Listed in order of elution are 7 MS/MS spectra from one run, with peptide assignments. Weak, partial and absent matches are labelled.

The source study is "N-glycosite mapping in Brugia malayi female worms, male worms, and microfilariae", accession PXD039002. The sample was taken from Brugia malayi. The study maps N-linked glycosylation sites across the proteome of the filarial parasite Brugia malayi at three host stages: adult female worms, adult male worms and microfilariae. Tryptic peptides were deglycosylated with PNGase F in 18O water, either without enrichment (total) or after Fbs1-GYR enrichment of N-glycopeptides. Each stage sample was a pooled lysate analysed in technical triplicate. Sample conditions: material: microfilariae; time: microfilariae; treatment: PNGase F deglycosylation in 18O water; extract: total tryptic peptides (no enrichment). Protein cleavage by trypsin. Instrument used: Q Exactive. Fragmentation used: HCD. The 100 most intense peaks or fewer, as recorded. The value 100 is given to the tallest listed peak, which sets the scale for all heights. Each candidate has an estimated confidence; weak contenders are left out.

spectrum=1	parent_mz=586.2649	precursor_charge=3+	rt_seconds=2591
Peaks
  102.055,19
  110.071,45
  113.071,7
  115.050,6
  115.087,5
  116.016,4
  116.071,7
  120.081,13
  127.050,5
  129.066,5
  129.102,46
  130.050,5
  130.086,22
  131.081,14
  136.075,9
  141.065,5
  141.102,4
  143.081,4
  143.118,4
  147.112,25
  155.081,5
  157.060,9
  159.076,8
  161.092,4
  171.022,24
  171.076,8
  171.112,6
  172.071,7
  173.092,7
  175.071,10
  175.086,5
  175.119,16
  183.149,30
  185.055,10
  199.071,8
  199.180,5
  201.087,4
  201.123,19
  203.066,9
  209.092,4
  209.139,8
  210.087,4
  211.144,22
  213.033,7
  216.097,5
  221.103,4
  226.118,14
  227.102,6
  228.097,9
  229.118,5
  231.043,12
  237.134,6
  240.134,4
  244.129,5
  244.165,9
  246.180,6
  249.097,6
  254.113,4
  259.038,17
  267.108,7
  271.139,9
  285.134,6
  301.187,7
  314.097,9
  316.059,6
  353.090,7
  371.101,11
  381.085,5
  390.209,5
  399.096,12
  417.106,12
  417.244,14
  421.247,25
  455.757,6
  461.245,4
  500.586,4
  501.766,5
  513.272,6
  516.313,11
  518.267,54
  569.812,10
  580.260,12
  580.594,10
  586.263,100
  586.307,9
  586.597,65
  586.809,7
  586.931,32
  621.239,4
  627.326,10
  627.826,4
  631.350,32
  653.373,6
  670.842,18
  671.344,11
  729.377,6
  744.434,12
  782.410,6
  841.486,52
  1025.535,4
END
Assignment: C[+39.9949]DGTSDIDKEHVGNVK
Certainty: likely
Close rivals: none
Ions assigned:
m/z 102.06: E immonium
m/z 110.07: H immonium
m/z 116.02: a1
m/z 129.10: y1-H2O
m/z 130.09: y1-NH3
m/z 147.11: y1
m/z 231.04: a2
m/z 246.18: y2
m/z 259.04: b2
m/z 271.14: int VGN
m/z 316.06: b3
m/z 399.10: b4-H2O
m/z 417.11: b4
m/z 417.24: y4
m/z 455.76: y8(2+)
m/z 513.27: y9(2+)
m/z 516.31: y5
m/z 569.81: y10(2+)
m/z 580.26: p-H2O(3+)
m/z 580.59: p-H2O(3+) M+1
m/z 586.26: p(3+)
m/z 586.60: p(3+) M+1
m/z 586.93: p(3+) M+2
m/z 621.24: b11(2+)
m/z 627.33: y11(2+)
m/z 627.83: y11(2+) M+1
m/z 653.37: y6
m/z 670.84: y12(2+)
m/z 671.34: y12(2+) M+1
m/z 782.41: y7
m/z 1025.54: y9

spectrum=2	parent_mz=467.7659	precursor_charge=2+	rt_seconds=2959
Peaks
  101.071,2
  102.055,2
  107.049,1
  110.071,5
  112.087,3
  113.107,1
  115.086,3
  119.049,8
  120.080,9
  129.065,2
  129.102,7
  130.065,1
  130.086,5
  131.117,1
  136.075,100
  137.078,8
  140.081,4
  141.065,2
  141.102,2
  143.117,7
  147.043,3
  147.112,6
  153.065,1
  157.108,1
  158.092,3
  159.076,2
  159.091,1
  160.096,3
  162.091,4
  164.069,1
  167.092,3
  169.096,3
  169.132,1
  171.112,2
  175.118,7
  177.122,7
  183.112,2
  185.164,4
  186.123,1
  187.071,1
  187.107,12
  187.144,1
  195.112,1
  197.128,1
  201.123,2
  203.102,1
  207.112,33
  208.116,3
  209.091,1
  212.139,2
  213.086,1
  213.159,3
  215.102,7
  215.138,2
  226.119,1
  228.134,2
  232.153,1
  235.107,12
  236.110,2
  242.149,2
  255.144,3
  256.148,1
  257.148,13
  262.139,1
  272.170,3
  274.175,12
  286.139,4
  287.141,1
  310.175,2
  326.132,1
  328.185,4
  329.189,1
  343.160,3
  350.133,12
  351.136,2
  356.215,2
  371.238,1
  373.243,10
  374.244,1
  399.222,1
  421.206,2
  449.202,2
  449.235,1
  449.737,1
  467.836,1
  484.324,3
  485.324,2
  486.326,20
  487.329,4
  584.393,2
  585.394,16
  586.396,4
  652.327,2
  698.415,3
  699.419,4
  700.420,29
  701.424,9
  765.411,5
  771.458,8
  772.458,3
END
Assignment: YADVIVPR with an M+2 precursor
Certainty: likely
Close rivals: none
Ions assigned:
m/z 112.09: R-NH3 immonium
m/z 136.08: Y immonium
m/z 137.08: Y immonium M+1
m/z 157.11: y1-H2O
m/z 158.09: y1-NH3
m/z 175.12: y1
m/z 207.11: a2
m/z 208.12: a2 M+1
m/z 235.11: b2
m/z 236.11: b2 M+1
m/z 255.14: y2-NH3
m/z 272.17: y2
m/z 286.14: int ADV
m/z 287.14: int ADV M+1
m/z 328.19: int DVI
m/z 329.19: int DVI M+1
m/z 350.13: b3
m/z 351.14: b3 M+1
m/z 371.24: y3
m/z 399.22: int ADVI
m/z 421.21: a4
m/z 449.20: b4
m/z 484.32: y4
m/z 485.32: y4 M+1
m/z 698.42: y6
m/z 699.42: y6 M+1
m/z 700.42: y6 M+2
m/z 701.42: y6 M+3

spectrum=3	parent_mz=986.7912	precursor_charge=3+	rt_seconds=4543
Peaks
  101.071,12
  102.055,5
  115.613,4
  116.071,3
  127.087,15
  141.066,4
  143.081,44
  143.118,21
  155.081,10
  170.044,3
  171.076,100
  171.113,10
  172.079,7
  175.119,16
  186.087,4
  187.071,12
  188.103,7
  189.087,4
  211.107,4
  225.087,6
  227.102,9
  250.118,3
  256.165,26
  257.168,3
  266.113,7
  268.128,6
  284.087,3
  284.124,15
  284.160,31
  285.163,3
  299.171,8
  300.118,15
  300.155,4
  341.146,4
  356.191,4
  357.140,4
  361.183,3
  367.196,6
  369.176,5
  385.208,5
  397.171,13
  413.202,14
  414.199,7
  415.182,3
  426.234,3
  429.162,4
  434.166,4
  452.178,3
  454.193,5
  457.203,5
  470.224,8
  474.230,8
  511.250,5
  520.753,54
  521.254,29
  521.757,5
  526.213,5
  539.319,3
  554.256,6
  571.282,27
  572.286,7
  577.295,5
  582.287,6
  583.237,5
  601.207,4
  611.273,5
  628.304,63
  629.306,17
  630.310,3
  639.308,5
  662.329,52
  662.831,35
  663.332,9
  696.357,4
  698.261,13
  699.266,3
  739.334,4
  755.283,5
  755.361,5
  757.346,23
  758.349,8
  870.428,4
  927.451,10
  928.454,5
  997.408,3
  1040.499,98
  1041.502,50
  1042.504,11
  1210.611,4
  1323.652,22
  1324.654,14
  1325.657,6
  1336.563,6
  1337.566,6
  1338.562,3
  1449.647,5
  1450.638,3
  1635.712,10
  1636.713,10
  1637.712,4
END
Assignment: GIQGPEGPP[+15.9949]GEEGDIGEP[+15.9949]GLP[+15.9949]GLEGPP[+15.9949]GER
Certainty: likely
Close rivals: none
Ions assigned:
m/z 101.07: Q immonium
m/z 102.06: E immonium
m/z 127.09: int GP-CO
m/z 143.08: int P[+15.9949]G-CO
m/z 143.12: a2
m/z 155.08: int GP
m/z 171.08: int P[+15.9949]G
m/z 171.11: b2
m/z 172.08: int P[+15.9949]G M+1
m/z 175.12: y1
m/z 186.09: int QG
m/z 187.07: int EG
m/z 211.11: int PP[+15.9949]
m/z 227.10: int PE
m/z 266.11: int GPE-H2O
m/z 268.13: int GPP[+15.9949]
m/z 284.12: int GPE
m/z 284.16: int P[+15.9949]GL
m/z 285.16: int P[+15.9949]GL M+1
m/z 299.17: b3
m/z 300.12: int P[+15.9949]GE
m/z 300.16: int IGE
m/z 341.15: int GPEG
m/z 356.19: b4
m/z 357.14: int GEP[+15.9949]G
m/z 361.18: y3
m/z 397.17: int EGPP[+15.9949]
m/z 413.20: int IGEP[+15.9949]
m/z 415.18: int EGDI
m/z 429.16: int P[+15.9949]GEE
m/z 457.20: y4-NH3
m/z 470.22: int P[+15.9949]GLEG
m/z 474.23: y4
m/z 520.75: y10(2+)
m/z 521.25: y10(2+) M+1
m/z 521.76: y10(2+) M+2
m/z 526.21: int PP[+15.9949]GEE
m/z 554.26: y5-NH3
m/z 571.28: y5
m/z 572.29: y5 M+1
m/z 577.30: y11(2+)
m/z 582.29: b6
m/z 583.24: int PP[+15.9949]GEEG
m/z 601.21: int P[+15.9949]GEEGD
m/z 611.27: y6-NH3
m/z 628.30: y6
m/z 629.31: y6 M+1
m/z 630.31: y6 M+2
m/z 639.31: b7
m/z 662.33: y13(2+)
m/z 662.83: y13(2+) M+1
m/z 663.33: y13(2+) M+2
m/z 739.33: y7-H2O
m/z 755.36: y15(2+)
m/z 757.35: y7
m/z 758.35: y7 M+1
m/z 870.43: y8
m/z 927.45: y9
m/z 928.45: y9 M+1
m/z 1040.50: y10
m/z 1041.50: y10 M+1
m/z 1042.50: y10 M+2
m/z 1210.61: y12
m/z 1323.65: y13
m/z 1324.65: y13 M+1
m/z 1325.66: y13 M+2
m/z 1336.56: b14
m/z 1337.57: b14 M+1
m/z 1338.56: b14 M+2
m/z 1449.65: b15
m/z 1450.64: b15 M+1
m/z 1635.71: b17
m/z 1636.71: b17 M+1
m/z 1637.71: b17 M+2

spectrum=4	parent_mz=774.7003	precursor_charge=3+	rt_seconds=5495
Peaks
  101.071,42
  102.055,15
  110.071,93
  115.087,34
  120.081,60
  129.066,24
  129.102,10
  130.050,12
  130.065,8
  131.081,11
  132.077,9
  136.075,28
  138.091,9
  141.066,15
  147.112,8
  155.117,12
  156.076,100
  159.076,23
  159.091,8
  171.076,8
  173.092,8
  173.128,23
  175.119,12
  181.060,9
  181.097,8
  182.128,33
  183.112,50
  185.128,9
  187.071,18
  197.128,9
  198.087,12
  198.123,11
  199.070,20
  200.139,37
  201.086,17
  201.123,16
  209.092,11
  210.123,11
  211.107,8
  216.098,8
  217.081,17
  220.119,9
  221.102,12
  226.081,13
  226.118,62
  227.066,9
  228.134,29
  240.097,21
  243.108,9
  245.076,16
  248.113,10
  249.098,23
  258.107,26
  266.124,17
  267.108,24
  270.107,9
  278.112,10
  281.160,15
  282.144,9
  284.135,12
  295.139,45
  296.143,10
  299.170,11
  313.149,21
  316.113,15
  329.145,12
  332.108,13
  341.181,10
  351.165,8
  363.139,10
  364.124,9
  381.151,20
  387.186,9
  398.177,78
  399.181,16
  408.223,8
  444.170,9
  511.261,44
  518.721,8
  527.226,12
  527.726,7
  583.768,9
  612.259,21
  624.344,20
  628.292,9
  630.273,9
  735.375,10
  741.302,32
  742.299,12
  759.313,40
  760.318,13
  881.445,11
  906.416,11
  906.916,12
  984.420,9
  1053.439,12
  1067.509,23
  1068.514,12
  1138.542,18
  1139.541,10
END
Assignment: QVASEDEPQSLADAEQLLNQH
Certainty: confident
Close rivals: none
Modifications: none; Elemental formula: C96H152N28O39; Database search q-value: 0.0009; Stretches of unproven order: Q1-V2, S4-D6, P8-Q9, S10-L11, D13-A14, E15-Q16
Ions assigned:
m/z 101.07: a1
m/z 102.06: E immonium
m/z 110.07: H immonium
m/z 131.08: int AS-CO
m/z 141.07: int AS-H2O
m/z 156.08: y1
m/z 159.08: int AS
m/z 173.09: int AE-CO
m/z 173.13: int SL-CO
m/z 183.11: int SL-H2O
m/z 185.13: int LA
m/z 187.07: int AD
m/z 198.09: int QS-H2O
m/z 198.12: int PQ-CO
m/z 199.07: int SE-H2O
m/z 200.14: a2
m/z 201.09: int AE
m/z 201.12: int SL
m/z 210.12: b2-H2O
m/z 211.11: b2-NH3
m/z 216.10: int QS
m/z 217.08: int SE
m/z 226.12: int PQ
m/z 227.07: int ED-H2O
m/z 228.13: b2
m/z 240.10: int EQ-H2O
m/z 243.11: int NQ
m/z 245.08: int ED
m/z 258.11: int EQ
m/z 266.12: y2-H2O
m/z 267.11: y2-NH3
m/z 281.16: b3-H2O
m/z 282.14: b3-NH3
m/z 284.14: y2
m/z 295.14: int PQS-H2O
m/z 296.14: int PQS-H2O M+1
m/z 299.17: b3
m/z 313.15: int PQS
m/z 316.11: int DAE
m/z 329.15: int AEQ
m/z 332.11: int SED
m/z 381.15: y3-NH3
m/z 387.19: int VASE
m/z 398.18: y3
m/z 399.18: y3 M+1
m/z 444.17: int DAEQ
m/z 511.26: y4
m/z 612.26: b6-H2O
m/z 624.34: y5
m/z 630.27: b6
m/z 735.38: y6-NH3
m/z 741.30: b7-H2O
m/z 742.30: b7-H2O M+1
m/z 759.31: b7
m/z 760.32: b7 M+1
m/z 881.45: y7
m/z 984.42: b9
m/z 1053.44: b10-H2O
m/z 1067.51: y9
m/z 1068.51: y9 M+1
m/z 1138.54: y10
m/z 1139.54: y10 M+1

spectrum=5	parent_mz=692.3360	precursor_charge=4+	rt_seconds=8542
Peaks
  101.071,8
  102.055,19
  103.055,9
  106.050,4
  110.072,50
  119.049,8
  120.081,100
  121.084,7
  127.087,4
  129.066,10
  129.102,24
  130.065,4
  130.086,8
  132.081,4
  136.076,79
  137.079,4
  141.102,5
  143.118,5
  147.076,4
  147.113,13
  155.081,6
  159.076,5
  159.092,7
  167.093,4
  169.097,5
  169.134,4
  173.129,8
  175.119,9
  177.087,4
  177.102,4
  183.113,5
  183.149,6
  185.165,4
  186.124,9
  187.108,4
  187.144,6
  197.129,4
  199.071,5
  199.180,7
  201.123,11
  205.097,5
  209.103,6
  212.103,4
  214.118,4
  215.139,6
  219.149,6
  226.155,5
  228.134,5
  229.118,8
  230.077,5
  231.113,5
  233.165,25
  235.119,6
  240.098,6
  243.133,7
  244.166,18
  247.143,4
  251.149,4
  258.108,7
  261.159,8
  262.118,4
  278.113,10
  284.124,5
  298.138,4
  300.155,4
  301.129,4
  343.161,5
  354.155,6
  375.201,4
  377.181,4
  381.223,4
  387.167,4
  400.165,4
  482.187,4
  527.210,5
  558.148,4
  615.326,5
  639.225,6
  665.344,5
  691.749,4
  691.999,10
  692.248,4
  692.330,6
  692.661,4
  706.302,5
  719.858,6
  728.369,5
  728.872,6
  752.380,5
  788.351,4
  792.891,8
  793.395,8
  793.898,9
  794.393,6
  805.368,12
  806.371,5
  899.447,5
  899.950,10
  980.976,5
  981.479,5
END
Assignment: FIESDNVYNVEQFVDTLHAYHPK with an M+1 precursor
Certainty: confident
Close rivals: none
Modifications: none; Elemental formula: C127H181N31O39; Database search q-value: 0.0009; Stretches of unproven order: F1-I2, E3-N6, N9-V10, Q12-L17, A19-Y20
Ions assigned:
m/z 101.07: Q immonium
m/z 102.06: E immonium
m/z 110.07: H immonium
m/z 120.08: F immonium
m/z 121.08: F immonium M+1
m/z 129.10: y1-H2O
m/z 130.09: y1-NH3
m/z 136.08: Y immonium
m/z 137.08: Y immonium M+1
m/z 147.11: y1
m/z 186.12: int NV-CO
m/z 187.14: int TL-CO
m/z 197.13: int TL-H2O
m/z 201.12: int VE-CO
m/z 209.10: int HA
m/z 214.12: int NV
m/z 215.14: int TL
m/z 219.15: int FV-CO
m/z 226.16: y2-H2O
m/z 229.12: int VE
m/z 230.08: int DN
m/z 233.17: a2
m/z 235.12: int HP
m/z 240.10: int EQ-H2O
m/z 243.13: int IE
m/z 244.17: y2
m/z 247.14: int FV
m/z 251.15: int LH
m/z 258.11: int EQ
m/z 261.16: b2
m/z 278.11: int YN
m/z 301.13: int YH
m/z 343.16: int NVE
m/z 375.20: int QFV
m/z 377.18: int NVY
m/z 381.22: y3
m/z 615.33: y5
m/z 706.30: b6
m/z 719.86: y12-NH3(2+)
m/z 728.37: y12(2+)
m/z 728.87: y12(2+) M+1
m/z 752.38: y6
m/z 788.35: b7-NH3
m/z 792.89: y13(2+)
m/z 793.40: y13(2+) M+1
m/z 793.90: y13(2+) M+2
m/z 794.39: y13(2+) M+3
m/z 805.37: b7
m/z 806.37: b7 M+1
m/z 899.45: y15(2+)
m/z 899.95: y15(2+) M+1
m/z 980.98: y16(2+)
m/z 981.48: y16(2+) M+1

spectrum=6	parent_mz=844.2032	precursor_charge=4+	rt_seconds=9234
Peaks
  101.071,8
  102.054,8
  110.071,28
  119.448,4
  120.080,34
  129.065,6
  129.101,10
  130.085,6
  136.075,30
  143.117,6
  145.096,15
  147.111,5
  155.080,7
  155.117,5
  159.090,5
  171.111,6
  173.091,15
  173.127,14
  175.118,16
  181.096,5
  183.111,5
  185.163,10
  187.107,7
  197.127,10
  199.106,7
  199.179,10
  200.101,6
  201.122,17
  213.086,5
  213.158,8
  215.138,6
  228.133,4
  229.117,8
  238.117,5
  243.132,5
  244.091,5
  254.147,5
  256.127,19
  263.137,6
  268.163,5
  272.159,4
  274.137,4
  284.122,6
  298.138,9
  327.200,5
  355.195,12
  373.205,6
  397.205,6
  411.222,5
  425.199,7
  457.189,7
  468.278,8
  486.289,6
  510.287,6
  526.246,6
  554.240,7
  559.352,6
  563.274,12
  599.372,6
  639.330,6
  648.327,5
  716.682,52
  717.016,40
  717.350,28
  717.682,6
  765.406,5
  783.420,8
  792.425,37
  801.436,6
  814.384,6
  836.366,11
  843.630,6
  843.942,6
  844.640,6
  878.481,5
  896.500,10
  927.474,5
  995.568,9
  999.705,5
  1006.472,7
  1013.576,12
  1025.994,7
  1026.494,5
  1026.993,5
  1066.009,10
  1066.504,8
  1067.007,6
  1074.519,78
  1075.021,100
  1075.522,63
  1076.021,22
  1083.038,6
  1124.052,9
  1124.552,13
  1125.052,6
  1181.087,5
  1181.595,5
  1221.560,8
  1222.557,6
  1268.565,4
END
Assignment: TATVLIDSIVLVPPTEELFISQGISADNHHR with an M+1 precursor
Certainty: confident
Close rivals: none
Modifications: none; Elemental formula: C150H242N40O48; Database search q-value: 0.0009; Stretches of unproven order: T1-A2, D7-S8, I9-V10, P14-I20, S21-Q22, G23-I24, S25-D27, N28-H30
Ions assigned:
m/z 101.07: Q immonium
m/z 102.05: E immonium
m/z 110.07: H immonium
m/z 120.08: F immonium
m/z 143.12: int GI-CO
m/z 145.10: a2
m/z 155.08: b2-H2O
m/z 171.11: int GI
m/z 173.09: b2
m/z 173.13: int TV-CO
m/z 175.12: y1
m/z 181.10: int PT-H2O
m/z 183.11: int TV-H2O
m/z 185.16: int VL-CO
m/z 197.13: int VP
m/z 199.11: int PT
m/z 201.12: int TV
m/z 213.16: int VL
m/z 215.14: int EL-CO
m/z 229.12: int ID
m/z 243.13: int EL
m/z 254.15: int ATV-H2O
m/z 256.13: b3-H2O
m/z 272.16: int ATV
m/z 274.14: b3
m/z 355.20: b4-H2O
m/z 373.21: b4
m/z 425.20: int PPTE
m/z 457.19: int PTEE
m/z 468.28: b5-H2O
m/z 486.29: b5
m/z 554.24: int PPTEE
m/z 563.27: y4
m/z 599.37: b6
m/z 716.68: y19(3+)
m/z 717.02: y19(3+) M+1
m/z 717.35: y19(3+) M+2
m/z 717.68: y19(3+) M+3
m/z 783.42: b8-H2O
m/z 801.44: b8
m/z 836.37: y7
m/z 843.94: p(4+)
m/z 896.50: b9-H2O
m/z 995.57: b10-H2O
m/z 1006.47: y9
m/z 1013.58: b10
m/z 1025.99: y18(2+)
m/z 1026.49: y18(2+) M+1
m/z 1026.99: y18(2+) M+2
m/z 1066.01: y19-NH3(2+)
m/z 1066.50: y19-NH3(2+) M+1
m/z 1067.01: y19-NH3(2+) M+2
m/z 1074.52: y19(2+)
m/z 1075.02: y19(2+) M+1
m/z 1075.52: y19(2+) M+2
m/z 1076.02: y19(2+) M+3
m/z 1124.05: y20(2+)
m/z 1124.55: y20(2+) M+1
m/z 1125.05: y20(2+) M+2
m/z 1221.56: y11
m/z 1222.56: y11 M+1

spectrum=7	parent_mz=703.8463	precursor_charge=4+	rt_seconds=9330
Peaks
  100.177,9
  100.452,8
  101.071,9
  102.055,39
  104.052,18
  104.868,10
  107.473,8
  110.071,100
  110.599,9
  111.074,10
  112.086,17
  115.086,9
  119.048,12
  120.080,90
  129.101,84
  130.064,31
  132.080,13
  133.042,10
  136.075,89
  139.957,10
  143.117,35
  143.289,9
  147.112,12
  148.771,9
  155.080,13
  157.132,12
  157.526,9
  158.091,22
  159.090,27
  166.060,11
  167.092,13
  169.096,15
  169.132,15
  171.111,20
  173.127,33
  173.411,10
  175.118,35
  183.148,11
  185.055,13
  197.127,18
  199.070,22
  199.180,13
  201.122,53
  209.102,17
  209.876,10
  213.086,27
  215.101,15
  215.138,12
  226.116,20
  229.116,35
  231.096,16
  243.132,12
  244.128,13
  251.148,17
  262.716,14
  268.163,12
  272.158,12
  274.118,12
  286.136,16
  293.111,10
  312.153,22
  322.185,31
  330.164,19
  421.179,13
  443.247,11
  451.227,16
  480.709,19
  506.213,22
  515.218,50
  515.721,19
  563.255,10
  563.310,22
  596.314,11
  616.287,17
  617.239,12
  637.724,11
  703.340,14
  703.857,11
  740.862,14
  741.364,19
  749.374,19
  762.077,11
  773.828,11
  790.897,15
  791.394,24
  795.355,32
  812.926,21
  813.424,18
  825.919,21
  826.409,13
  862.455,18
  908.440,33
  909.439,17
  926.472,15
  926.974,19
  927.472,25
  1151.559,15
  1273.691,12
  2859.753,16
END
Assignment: EEAHHNLESLAVDLTDKLTQDEFR with an M+2 precursor
Certainty: probable
Close rivals: none
Modifications: none; Elemental formula: C120H188N34O44; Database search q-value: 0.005; Protein: Hypoxia up-regulated protein 1 (Bm5992, A0A0H5SB56); Stretches of unproven order: E1-E8, S9-L10, D13-T15, D16-K17, T19-D21
Ions assigned:
m/z 101.07: Q immonium
m/z 102.06: a1
m/z 110.07: H immonium
m/z 111.07: H immonium M+1
m/z 112.09: R-NH3 immonium
m/z 120.08: F immonium
m/z 158.09: y1-NH3
m/z 175.12: y1
m/z 226.12: y3(2+)
m/z 231.10: a2
m/z 272.16: int SLA
m/z 286.14: int AVD
m/z 312.15: int LES-H2O
m/z 322.19: y2
m/z 330.16: int LES
m/z 443.25: int LESL
m/z 451.23: y3
m/z 480.71: b8(2+)
m/z 515.22: b9-H2O(2+)
m/z 515.72: b9-H2O(2+) M+1
m/z 616.29: b11(2+)
m/z 703.34: p(4+)
m/z 740.86: y12(2+)
m/z 741.36: y12(2+) M+1
m/z 795.36: y6
m/z 825.92: y14(2+)
m/z 908.44: y7
m/z 909.44: y7 M+1
m/z 1151.56: y9